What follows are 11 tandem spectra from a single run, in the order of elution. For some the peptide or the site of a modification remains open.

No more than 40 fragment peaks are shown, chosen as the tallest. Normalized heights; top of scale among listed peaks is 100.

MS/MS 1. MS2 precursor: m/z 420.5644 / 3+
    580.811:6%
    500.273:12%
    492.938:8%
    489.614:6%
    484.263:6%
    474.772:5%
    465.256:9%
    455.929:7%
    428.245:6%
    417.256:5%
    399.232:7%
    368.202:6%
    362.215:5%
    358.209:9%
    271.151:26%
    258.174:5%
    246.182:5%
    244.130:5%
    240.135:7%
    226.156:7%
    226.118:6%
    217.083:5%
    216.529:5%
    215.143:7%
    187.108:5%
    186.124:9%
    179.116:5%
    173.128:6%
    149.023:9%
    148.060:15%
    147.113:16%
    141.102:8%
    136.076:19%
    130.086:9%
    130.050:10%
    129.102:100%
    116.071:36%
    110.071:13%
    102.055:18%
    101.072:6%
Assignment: RNPPKYDKIE - 0.99
Precursor error: +3.5 ppm | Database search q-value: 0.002 | Residues the ladder does not order: R1-N2, K5-K8
Identified fragments: imm(E) (102.055) | y1-H2O+ (130.050) | imm(Y) (136.076) | y1+ (148.060) | b2+ (271.151) | b3+ (368.202) | b4+ (465.256) | b8++ (500.273)

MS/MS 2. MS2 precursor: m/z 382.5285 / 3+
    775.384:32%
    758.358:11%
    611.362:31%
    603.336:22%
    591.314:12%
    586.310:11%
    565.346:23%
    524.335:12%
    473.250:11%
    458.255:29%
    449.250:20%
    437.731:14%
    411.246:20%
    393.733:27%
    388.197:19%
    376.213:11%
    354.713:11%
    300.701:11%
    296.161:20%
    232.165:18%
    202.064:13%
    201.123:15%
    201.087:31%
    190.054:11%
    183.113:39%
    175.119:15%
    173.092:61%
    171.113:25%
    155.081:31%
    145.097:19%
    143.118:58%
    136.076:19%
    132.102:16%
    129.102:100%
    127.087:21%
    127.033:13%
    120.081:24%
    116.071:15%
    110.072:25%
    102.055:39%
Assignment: AEAVGDWRKN - 0.90
Precursor error: +1.0 ppm | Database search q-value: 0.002 | Residues the ladder does not order: A1-E2, G5-D6, W7-N10
Identified fragments: imm(E) (102.055) | a2+ (173.092) | b2+ (201.087) | y6++ (388.197) | y7++ (437.731) | y8++ (473.250) | y4-NH3+ (586.310) | y4+ (603.336) | y6-NH3+ (758.358) | y6+ (775.384)

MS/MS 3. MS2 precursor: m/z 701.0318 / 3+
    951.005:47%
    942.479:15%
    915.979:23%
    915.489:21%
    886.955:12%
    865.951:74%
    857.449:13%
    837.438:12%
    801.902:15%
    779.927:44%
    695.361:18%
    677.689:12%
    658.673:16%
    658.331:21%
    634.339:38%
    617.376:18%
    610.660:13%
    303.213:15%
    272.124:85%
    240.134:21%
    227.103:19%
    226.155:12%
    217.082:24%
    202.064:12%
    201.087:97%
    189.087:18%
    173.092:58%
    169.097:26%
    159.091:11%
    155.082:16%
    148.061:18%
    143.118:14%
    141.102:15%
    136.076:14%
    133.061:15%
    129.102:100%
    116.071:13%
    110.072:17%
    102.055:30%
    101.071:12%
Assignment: AEAVGDWRKNIEDKADRK - 0.90
Precursor error: +1.1 ppm | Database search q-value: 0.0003 | Residues the ladder does not order: A1-E2, W7-D13, K14-D16, R17-K18
Identified fragments: imm(E) (102.055) | y1-H2O+ (129.102) | imm(W) (159.091) | a2+ (173.092) | b2+ (201.087) | b3+ (272.124) | y2+ (303.213) | y15+++ (610.660) | y5+ (617.376) | y16+++ (634.339) | precursor-NH3+++ (695.361) | y12++ (779.927) | y13++ (837.438) | y14++ (865.951) | y15++ (915.489) | y16++ (951.005)

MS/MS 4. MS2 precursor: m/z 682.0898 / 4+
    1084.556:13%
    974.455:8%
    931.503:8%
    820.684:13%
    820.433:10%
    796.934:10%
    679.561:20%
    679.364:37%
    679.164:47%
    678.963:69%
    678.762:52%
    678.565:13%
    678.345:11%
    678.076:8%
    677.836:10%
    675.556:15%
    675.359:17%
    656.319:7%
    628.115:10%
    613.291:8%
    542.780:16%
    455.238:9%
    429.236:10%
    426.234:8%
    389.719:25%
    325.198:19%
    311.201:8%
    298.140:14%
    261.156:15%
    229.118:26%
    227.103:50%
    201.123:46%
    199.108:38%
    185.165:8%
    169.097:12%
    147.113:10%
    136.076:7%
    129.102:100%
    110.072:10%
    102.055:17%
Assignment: RKVQHEMEEAQERADIAESQVNK - 0.90
Precursor error: +1.9 ppm | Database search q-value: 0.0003 | Residues the ladder does not order: R1-H5, E8-D15, I16-V21
Identified fragments: imm(E) (102.055) | imm(H) (110.072) | y1-H2O+ (129.102) | y1+ (147.113) | y2+ (261.156) | b5++ (325.198) | b6++ (389.719) | b7++ (455.238) | b15+++ (613.291) | precursor-NH3++++ (677.836) | y17++ (974.455)

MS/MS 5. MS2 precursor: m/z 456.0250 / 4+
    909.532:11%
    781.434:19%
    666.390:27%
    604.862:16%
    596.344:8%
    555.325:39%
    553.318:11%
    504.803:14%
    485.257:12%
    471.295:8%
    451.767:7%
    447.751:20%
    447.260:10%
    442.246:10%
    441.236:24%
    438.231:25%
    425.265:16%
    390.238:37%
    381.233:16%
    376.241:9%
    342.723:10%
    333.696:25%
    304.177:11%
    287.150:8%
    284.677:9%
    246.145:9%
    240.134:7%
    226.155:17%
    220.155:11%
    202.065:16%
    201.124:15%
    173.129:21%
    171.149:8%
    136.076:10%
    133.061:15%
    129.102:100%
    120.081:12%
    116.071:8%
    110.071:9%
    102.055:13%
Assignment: KKNLEVTVKDLQHRL - 0.99
Precursor error: +4.2 ppm | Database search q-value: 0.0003 | Residues the ladder does not order: N3-E5, D10-L11, H13-L15
Identified fragments: imm(E) (102.055) | imm(H) (110.071) | b2++ (129.102) | y3+ (425.265) | precursor-NH3++++ (451.767) | y8++ (504.803) | y4+ (553.318) | y9++ (555.325) | b5-NH3+ (596.344) | y10++ (604.862) | y6+ (781.434) | y7+ (909.532)

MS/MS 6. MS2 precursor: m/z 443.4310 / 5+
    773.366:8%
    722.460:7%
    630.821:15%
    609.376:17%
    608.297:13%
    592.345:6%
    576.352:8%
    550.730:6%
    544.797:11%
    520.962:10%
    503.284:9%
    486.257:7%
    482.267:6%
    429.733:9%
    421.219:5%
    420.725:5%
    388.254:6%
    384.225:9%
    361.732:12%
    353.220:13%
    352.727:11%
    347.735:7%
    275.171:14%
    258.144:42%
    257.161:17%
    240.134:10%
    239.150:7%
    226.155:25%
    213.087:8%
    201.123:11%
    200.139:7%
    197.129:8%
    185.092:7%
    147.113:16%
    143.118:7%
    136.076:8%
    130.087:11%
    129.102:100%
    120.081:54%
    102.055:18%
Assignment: VKEEPAEAVGDWRKNIEDK - 0.60
Identified fragments: imm(E) (102.055) | y1-H2O+ (129.102) | y1-NH3+ (130.087) | y1+ (147.113) | b4+ (486.257) | y8++ (544.797) | y10++ (630.821)

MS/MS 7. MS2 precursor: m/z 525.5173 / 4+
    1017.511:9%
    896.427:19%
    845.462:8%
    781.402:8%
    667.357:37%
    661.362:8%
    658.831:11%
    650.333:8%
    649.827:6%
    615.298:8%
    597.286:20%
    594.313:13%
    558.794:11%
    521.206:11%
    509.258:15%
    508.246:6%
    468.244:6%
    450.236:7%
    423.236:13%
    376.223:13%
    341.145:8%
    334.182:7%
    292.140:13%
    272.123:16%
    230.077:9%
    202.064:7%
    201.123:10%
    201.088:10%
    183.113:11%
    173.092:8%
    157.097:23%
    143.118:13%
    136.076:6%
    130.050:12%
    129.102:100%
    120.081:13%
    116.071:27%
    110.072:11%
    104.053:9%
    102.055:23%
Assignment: EVKEEPAEAVGDWRKNIE - 0.90
Precursor error: +3.3 ppm | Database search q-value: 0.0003 | Residues the ladder does not order: E1-E5, P6-A7, G11-D12, W13-E18
Identified fragments: a1+ (102.055) | y1-H2O+ (130.050) | a2+ (201.123) | int(AEA) (272.123) | y6++ (423.236) | b4-H2O+ (468.244) | y8++ (509.258) | y9++ (558.794) | y10++ (594.313) | b5-H2O+ (597.286) | b5+ (615.298) | y11-H2O++ (649.827) | y11-H2O++ M+1 (650.333) | y11++ (658.831) | y6+ (845.462) | y8+ (1017.511)

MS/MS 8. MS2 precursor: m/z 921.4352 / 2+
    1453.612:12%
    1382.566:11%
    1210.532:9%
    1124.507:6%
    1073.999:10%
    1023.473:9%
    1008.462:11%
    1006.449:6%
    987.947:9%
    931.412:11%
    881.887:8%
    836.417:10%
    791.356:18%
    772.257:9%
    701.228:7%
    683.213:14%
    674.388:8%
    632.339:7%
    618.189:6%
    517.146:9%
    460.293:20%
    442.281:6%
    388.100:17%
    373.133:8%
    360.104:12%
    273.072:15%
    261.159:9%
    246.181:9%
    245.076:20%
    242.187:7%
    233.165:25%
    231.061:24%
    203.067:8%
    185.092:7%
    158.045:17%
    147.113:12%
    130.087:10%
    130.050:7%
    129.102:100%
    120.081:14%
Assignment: FLKAGDSDGDGKIGADEF - 0.90
Precursor error: +4.3 ppm | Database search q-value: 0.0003 | Residues the ladder does not order: F1-L2, G5-D6, S7-D8, G9-D10, G11-F18
Identified fragments: imm(F) (120.081) | a2+ (233.165) | b2+ (261.159) | int(GADE) (373.133) | b4-H2O+ (442.281) | b4+ (460.293) | b6+ (632.339) | y16++ (791.356) | y8+ (836.417) | b10+ (1006.449) | y10+ (1008.462) | y12+ (1210.532) | y14+ (1382.566) | y15+ (1453.612)

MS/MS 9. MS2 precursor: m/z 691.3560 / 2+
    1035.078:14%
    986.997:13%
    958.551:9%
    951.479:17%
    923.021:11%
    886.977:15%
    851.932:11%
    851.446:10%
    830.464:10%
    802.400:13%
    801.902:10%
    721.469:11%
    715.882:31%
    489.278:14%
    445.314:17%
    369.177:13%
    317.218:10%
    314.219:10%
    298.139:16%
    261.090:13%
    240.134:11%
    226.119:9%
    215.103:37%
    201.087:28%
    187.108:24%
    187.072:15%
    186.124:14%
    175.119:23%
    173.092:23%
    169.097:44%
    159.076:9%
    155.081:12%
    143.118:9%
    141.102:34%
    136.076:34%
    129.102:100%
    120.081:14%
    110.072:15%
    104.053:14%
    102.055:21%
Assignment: VDADEMYLKGKL - 0.90
Precursor error: +1.1 ppm | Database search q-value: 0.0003 | Residues the ladder does not order: V1-D2, A3-M6, Y7-L8, G10-L12
Identified fragments: imm(E) (102.055) | imm(M) (104.053) | imm(Y) (136.076) | a2+ (187.108) | b2+ (215.103) | y3+ (317.218) | y4+ (445.314) | y6+ (721.469)

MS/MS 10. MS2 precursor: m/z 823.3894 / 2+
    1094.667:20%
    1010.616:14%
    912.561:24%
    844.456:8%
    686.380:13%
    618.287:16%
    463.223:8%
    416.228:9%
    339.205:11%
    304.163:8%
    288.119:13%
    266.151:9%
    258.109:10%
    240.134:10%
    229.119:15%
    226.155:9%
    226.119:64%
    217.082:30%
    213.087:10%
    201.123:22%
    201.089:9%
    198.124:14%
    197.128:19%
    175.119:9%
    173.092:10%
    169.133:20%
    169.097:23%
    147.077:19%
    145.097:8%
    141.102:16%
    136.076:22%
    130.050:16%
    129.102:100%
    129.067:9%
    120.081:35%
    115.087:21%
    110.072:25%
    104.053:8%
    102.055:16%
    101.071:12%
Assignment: TDAEQEQLISDHFL - 0.90
Precursor error: +0.7 ppm | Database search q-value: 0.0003 | Residues the ladder does not order: T1-D2, E4-Q7, S10-D11, H12-L14
Identified fragments: imm(Q) (101.071) | imm(E) (102.055) | imm(H) (110.072) | imm(F) (120.081) | b2+ (217.082) | b3+ (288.119) | y3+ (416.228) | y5+ (618.287) | y7+ (844.456)

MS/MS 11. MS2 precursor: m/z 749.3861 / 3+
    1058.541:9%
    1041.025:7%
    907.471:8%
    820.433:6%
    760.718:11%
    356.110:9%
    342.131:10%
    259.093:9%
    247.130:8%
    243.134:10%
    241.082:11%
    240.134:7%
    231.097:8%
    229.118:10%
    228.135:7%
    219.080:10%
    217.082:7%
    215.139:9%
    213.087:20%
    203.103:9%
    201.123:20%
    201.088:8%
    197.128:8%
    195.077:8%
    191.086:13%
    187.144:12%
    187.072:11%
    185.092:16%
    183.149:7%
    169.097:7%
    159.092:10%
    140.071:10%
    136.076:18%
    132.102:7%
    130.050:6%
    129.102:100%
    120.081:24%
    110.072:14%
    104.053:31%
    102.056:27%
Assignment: MSADAMLKALLGSKHTVNMDL - 0.60
Identified fragments: imm(M) (104.053) | imm(H) (110.072) | y1+ (132.102) | a2+ (191.086) | b2+ (219.080) | y2-H2O+ (229.118) | y2+ (247.130)

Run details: The sample originates from Siniperca chuatsi. The sample: material: fermented fish (Chouguiyu); treatment: spontaneous fermentation; time: 8 days fermentation; extract: peptide extract (0.01 M HCl, ethanol deproteinised). Measurement was carried out with no protease digestion. Spectra from Q Exactive HF, fragmentation method HCD.